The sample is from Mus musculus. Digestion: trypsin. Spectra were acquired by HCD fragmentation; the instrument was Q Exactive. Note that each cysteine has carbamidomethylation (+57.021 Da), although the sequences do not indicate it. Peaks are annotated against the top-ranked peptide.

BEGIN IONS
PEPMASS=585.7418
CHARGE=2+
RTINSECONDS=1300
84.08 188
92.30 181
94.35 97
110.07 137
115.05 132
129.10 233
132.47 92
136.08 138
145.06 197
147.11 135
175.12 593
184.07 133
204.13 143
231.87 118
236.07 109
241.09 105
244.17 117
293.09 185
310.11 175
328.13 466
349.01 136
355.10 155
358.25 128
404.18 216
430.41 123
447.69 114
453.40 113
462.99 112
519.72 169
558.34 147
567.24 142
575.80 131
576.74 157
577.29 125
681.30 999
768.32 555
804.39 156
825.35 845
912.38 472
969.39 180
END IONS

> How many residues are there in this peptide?
The peptide has 14 residues.

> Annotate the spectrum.
175.12 -> y1 +R | 404.18 -> y4 +GGD | 567.24 -> y5 +Y | 681.30 -> y7 +GG | 768.32 -> y8 +S | 825.35 -> y9 +G | 912.38 -> y10 +S | 969.39 -> y11 +G | 115.05 -> b2 +GG | 447.69 -> y10-H2O++ | 519.72 -> y12-H2O++ | 184.07 -> b3-H2O | 241.09 -> b4-H2O | 328.13 -> b5-H2O | 576.74 -> precursor-H2O++ | 145.06 -> int(GS) | 136.08 -> imm(Y)

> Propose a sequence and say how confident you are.
GGSGSGSGGYGGDR, probability 99%

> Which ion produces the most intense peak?
At m/z 681.30 the ion is y7, which denotes the last 7 residues (GGYGGDR), charge 1+.

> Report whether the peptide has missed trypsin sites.
Missed sites: 0.

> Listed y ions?
y1, y4, y5, y7, y8, y9, y10 and y11.